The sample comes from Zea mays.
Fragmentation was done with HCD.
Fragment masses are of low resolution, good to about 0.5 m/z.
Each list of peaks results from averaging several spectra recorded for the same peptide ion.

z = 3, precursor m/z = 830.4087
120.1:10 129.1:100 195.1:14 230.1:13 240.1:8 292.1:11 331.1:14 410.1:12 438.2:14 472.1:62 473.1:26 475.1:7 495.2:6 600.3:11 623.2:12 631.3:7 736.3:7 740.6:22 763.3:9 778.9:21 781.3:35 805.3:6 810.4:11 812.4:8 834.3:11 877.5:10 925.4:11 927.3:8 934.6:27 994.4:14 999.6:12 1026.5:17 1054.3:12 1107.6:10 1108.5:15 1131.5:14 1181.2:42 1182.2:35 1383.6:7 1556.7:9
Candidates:
1. KTFDMIEEIAEKEDKEDYKK [99%]
Chemical formula: C109H173N25O39S; Theoretical neutral mass: 2488.2043 Da; Share of listed intensity explained: 45%; Cleavages seen: 12 of 19; Residues whose order the peaks leave open: F3-D4, A10-K12, K15-D17
What each peak is:
- 438.2: y3
- 810.4: y6
- 925.4: y7
- 1054.3: y8
- 877.5: y14²⁺
- 999.6: y16²⁺
- 1181.2: y19²⁺
- 230.1: b2
- 623.2: b5
- 736.3: b6
- 994.4: b8
- 1107.6: b9
- 1026.5: b17²⁺
- 1108.5: b18²⁺
- 129.1: y1-H2O
- 475.1: b4-NH3
- 120.1: F immonium